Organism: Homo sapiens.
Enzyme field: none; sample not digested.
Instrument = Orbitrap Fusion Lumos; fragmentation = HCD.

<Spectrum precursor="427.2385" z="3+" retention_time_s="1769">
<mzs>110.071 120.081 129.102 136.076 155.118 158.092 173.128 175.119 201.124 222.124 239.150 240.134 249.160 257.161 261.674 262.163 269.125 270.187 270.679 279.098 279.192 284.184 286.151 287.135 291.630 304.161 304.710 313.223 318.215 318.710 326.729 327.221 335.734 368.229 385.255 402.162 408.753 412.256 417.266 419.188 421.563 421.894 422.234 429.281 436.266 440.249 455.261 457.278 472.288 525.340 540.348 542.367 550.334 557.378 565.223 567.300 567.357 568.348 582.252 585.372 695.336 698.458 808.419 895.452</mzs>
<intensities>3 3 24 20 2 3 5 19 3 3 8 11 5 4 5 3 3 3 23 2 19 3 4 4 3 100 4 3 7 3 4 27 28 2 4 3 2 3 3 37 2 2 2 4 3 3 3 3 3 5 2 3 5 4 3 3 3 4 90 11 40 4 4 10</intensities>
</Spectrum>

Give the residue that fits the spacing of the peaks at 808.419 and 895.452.
Gap 87.033: serine (S), residue mass 87.032.

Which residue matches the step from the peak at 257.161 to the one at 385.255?
Delta = 128.094; match: lysine (K) (residue mass 128.095).

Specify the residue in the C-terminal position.
Arginine [R].

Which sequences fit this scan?
- KQKSILYDER - 0.99

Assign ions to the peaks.
120.081 [b2-H2O^2], 136.076 [immonium Y], 158.092 [y1-NH3], 173.128 [internal SI-CO], 175.119 [y1], 201.124 [internal SI], 239.150 [b2-H2O], 240.134 [b2-NH3], 257.161 [b2], 279.098 [internal YD], 284.184 [b5-H2O^2], 286.151 [y2-H2O], 287.135 [y2-NH3], 291.630 [y4^2], 304.161 [y2], 368.229 [b3-NH3], 385.255 [b3], 402.162 [y3-NH3], 419.188 [y3], 421.563 [precursor-NH3^3], 421.894 [precursor-NH3^3 iso1], 455.261 [b4-NH3], 457.278 [internal QKSI], 472.288 [b4], 557.378 [a5], 565.223 [y4-NH3], 567.300 [y9-H2O^2], 567.357 [b5-H2O], 568.348 [b5-NH3], 582.252 [y4], 585.372 [b5], 695.336 [y5], 698.458 [b6], 808.419 [y6], 895.452 [y7]

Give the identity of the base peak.
mz=304.161; ion=y2; description=the last 2 residues (ER), charge 1+